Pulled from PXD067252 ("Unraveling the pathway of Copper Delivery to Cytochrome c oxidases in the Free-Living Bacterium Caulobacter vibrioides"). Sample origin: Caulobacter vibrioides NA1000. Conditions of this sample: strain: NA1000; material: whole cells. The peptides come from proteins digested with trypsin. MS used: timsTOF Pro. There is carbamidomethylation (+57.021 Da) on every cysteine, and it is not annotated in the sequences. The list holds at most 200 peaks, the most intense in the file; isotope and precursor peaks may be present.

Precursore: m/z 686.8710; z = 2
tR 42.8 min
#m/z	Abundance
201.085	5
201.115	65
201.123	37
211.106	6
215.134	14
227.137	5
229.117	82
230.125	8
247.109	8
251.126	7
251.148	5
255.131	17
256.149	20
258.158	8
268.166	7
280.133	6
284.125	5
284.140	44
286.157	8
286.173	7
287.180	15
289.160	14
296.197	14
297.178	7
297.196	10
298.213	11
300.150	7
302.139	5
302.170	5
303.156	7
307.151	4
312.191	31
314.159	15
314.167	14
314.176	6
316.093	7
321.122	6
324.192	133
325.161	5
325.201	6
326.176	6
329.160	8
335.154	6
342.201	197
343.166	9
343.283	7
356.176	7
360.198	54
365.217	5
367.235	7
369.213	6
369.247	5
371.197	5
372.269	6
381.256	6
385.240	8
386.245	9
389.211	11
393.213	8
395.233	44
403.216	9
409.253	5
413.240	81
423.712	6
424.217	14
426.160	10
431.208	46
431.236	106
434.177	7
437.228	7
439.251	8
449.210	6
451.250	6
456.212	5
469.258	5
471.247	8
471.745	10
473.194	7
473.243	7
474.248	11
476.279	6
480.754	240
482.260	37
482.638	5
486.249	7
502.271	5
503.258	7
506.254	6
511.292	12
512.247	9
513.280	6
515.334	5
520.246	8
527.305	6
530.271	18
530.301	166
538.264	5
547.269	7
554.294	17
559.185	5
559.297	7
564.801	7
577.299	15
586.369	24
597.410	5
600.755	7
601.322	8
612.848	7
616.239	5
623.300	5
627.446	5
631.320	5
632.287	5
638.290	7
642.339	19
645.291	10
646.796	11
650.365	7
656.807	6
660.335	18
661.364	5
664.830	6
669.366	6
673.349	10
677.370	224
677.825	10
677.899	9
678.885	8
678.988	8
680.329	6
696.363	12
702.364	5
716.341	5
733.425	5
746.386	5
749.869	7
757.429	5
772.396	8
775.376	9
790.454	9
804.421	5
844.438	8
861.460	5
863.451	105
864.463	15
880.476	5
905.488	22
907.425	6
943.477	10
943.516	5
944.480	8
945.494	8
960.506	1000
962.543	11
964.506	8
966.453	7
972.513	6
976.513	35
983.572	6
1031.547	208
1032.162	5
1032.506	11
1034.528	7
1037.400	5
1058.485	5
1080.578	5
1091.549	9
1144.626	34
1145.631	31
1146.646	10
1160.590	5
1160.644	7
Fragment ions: 289.160 -> y2+ | 360.198 -> y3+ | 431.236 -> y4+ | 530.301 -> y5+ | 677.370 -> y6+ | 863.451 -> y7+ | 960.506 -> y8+ | 480.754 -> y8++ | 1031.547 -> y9+ | 1144.626 -> y10+ | 229.117 -> b2+ | 342.201 -> b3+ | 413.240 -> b4+ | 696.363 -> b6+ | 343.166 -> y3-NH3+ | 513.280 -> y5-NH3+ | 660.335 -> y6-NH3+ | 423.712 -> y7-NH3++ | 943.477 -> y8-NH3+ | 211.106 -> b2-H2O+ | 324.192 -> b3-H2O+ | 395.233 -> b4-H2O+ | 201.123 -> a2+ | 385.240 -> a4+ | 284.140 -> int. PW | 431.208 -> int. PWF | 530.271 -> int. PWFV | 944.480 -> y8-NH3+ M+1 | 1145.631 -> y10+ M+1
Matches:
1) EVLAPWFVAANR, probability 99%
Chemical formula: C65H97N17O16
Intensity explained: 70%
Source protein: Inner membrane protein (CCNA_00072, A0A0H3C2N3)
Location: 256-267
Organism: Caulobacter vibrioides
Precursor neutral mass: 1371.727 Da
Stretches of unproven order: E1-V2, N11-R12